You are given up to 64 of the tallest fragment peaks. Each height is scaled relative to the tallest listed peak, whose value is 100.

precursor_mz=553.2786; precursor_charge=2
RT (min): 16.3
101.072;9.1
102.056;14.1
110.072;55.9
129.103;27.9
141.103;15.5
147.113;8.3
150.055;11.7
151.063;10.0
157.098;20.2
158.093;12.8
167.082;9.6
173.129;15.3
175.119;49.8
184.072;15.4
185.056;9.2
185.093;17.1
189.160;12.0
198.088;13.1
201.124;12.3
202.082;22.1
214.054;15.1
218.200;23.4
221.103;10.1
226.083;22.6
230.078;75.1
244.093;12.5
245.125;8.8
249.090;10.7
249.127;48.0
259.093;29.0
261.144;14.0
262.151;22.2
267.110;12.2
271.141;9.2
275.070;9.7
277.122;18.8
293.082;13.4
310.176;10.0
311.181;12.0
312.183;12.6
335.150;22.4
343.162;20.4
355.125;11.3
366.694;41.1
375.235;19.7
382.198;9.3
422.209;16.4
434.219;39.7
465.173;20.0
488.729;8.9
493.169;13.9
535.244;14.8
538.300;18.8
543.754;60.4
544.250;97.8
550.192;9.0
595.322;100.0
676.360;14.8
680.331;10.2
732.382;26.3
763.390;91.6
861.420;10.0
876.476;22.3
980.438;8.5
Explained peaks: y(1) +R at 175.119; y(2) +C[Carbamidomethyl] at 335.150; y(3) +V at 434.219; y(4) +K[GG] at 676.360; y(5) +S at 763.390; y(5)^2 at 382.198; y(6) +I at 876.476; b(2) +ND at 230.078; b(3) +I at 343.162; y(1)-17 at 158.093; a(2) at 202.082
Best match: NDISK[GG]VC[Carbamidomethyl]R [90%]
Chemical formula: C43H76N16O16S; Monoisotopic mass: 1104.5346 Da; Precursor error: +7.3 ppm; Cleavages seen: 6 of 7; Protein match: Reversion-inducing cysteine-rich protein with Kazal motifs (RECK, O95980); Observed mass: 1104.543 Da
Further peaks fit a co-eluting peptide: QDEHGYISR [z=2] - b(2) at 244.093; y(2) at 262.151; y(3) at 375.235; y(4) at 538.300; y(5) at 595.322; y(6) at 732.382; y(7) at 861.420

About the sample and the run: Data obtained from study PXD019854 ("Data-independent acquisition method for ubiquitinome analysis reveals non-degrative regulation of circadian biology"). Species of origin: Homo sapiens. Lysis in SDC buffer, reduction/alkylation, trypsin/LysC digestion; basic reversed-phase fractionation into 96 fractions concatenated into pools; K-ε-GG antibody diGly enrichment; nanoLC (50 cm C18) on Q Exactive HF-X, DDA Top12 HCD for library. Recorded for this sample: strain: U2OS; material: cells; treatment: MG132 (proteasome inhibitor); dose: 10 µM; time: 4 h; medium: DMEM with 10% fetal bovine serum; extract: diGly (K-ε-GG) antibody enrichment; fraction: pool P2. Digestion enzyme: trypsin. Ion dissociation was performed by HCD.